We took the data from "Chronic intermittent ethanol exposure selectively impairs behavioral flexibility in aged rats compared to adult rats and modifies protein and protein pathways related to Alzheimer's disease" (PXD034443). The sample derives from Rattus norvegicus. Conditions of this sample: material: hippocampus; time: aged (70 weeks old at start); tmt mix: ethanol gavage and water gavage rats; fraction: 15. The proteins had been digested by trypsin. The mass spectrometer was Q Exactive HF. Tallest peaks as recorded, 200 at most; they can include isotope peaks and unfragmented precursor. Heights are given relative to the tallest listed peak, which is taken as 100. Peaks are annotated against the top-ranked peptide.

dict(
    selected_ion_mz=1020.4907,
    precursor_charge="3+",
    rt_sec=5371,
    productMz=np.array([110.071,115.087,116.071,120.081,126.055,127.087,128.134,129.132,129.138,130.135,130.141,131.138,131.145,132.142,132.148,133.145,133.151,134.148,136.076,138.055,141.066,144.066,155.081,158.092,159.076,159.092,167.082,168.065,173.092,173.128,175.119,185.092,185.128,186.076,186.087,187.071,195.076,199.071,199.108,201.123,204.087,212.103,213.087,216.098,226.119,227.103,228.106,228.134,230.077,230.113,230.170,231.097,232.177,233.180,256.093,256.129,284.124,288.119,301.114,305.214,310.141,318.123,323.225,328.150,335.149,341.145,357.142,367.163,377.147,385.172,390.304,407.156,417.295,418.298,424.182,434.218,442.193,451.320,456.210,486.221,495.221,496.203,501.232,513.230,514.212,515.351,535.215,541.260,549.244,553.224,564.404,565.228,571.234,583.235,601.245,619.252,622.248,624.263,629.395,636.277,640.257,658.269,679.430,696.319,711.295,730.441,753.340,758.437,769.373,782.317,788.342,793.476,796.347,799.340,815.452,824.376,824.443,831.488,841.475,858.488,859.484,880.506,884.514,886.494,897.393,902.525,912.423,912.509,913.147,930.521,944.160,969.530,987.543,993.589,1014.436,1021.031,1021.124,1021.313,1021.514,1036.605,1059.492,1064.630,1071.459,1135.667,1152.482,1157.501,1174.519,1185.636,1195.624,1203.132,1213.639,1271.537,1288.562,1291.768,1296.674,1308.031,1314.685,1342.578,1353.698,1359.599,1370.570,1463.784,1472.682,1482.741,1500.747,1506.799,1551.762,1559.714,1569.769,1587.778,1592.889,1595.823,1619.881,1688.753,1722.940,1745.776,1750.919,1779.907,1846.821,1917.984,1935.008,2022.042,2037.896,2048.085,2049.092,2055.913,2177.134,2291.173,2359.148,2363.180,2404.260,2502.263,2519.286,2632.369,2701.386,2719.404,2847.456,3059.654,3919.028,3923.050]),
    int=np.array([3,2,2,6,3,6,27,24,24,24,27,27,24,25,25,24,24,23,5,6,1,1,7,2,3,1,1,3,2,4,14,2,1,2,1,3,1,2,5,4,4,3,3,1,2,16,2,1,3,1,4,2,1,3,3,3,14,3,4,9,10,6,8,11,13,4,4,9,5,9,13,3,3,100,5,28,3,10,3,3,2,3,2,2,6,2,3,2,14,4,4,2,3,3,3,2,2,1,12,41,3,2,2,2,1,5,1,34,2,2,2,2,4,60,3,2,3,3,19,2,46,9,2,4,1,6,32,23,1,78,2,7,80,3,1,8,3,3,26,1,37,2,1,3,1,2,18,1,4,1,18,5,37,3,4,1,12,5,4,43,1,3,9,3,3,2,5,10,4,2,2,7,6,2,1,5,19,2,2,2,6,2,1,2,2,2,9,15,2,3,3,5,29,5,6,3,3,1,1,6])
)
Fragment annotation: 175.119 y1 +R, 335.149 y2 +C[Carbamidomethyl], 434.218 y3 +V, 549.244 y4 +D, 636.277 y5 +S, 799.340 y6 +Y, 912.423 y7 +L, 1059.492 y8 +F, 1174.519 y9 +D, 1288.562 y10 +N, 1359.599 y11 +A, 1472.682 y12 +L, 1559.714 y13 +S, 1688.753 y14 +E, 1745.776 y15 +G, 1846.821 y16 +T, 418.298 b1 +[TMTpro]-L, 515.351 b2 +P, 629.395 b3 +N, 758.437 b4 +E, 859.484 b5 +T, 930.521 b6 +A, 987.543 b7 +G, 1213.639 b9 +PE, 1314.685 b10 +T, 1500.747 b12 +GE, 1587.778 b13 +S, 158.092 y1-NH3, 318.123 y2-NH3, 619.252 y5-NH3, 782.317 y6-NH3, 1157.501 y9-NH3, 1271.537 y10-NH3, 1342.578 y11-NH3, 841.475 b5-H2O, 912.509 b6-H2O, 969.530 b7-H2O, 1195.624 b9-H2O, 1296.674 b10-H2O, 1353.698 b11-H2O, 1482.741 b12-H2O, 1569.769 b13-H2O, 390.304 a1, 730.441 a4, 831.488 a5, 902.525 a6, 1185.636 a9, 127.087 GP-CO internal, 141.066 TG-H2O internal, 155.081 GP internal, 159.076 TG internal, 173.092 TA internal, 173.128 SL-CO internal, 185.128 LA internal, 186.087 AN internal, 187.071 GE internal, 199.108 PE-CO internal, 201.123 SL internal, 212.103 PN internal, 213.087 ET-H2O internal, 226.119 AGP internal, 227.103 PE internal, 230.077 ND internal, 230.113 TAG internal, 231.097 ET internal, 284.124 GPE internal, 288.119 ETG internal, 301.114 AND internal, 310.141 PET-H2O internal, 328.150 PET internal, 341.145 PNE internal, 377.147 NDF internal, 385.172 GPET internal, 442.193 PNET internal, 513.230 PNETA internal, 514.212 PETGE internal, 601.245 PETGES internal, 120.081 imm F, 136.076 imm Y, 305.214 intact tag, 128.134 tag reporter, 129.132 tag reporter, 129.138 tag reporter, 130.135 tag reporter, 130.141 tag reporter, 131.138 tag reporter, 131.145 tag reporter, 132.142 tag reporter, 132.148 tag reporter, 133.145 tag reporter, 133.151 tag reporter, 134.148 tag reporter, 228.106 PE internal 13C
Ranked matches:
1. [TMTpro]-LPNETAGPETGESLANDFLYSDVC[Carbamidomethyl]R - 99%
Theoretical neutral mass: 3058.4514 Da; Mass error: -0.4 ppm; Explained intensity: 77%; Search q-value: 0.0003; Protein: Inositol 1,4,5-trisphosphate-gated calcium channel ITPR1 (Itpr1, P29994); Position in protein: 2474-2498; Taxon: Rattus norvegicus; Precursor neutral mass: 3058.450 Da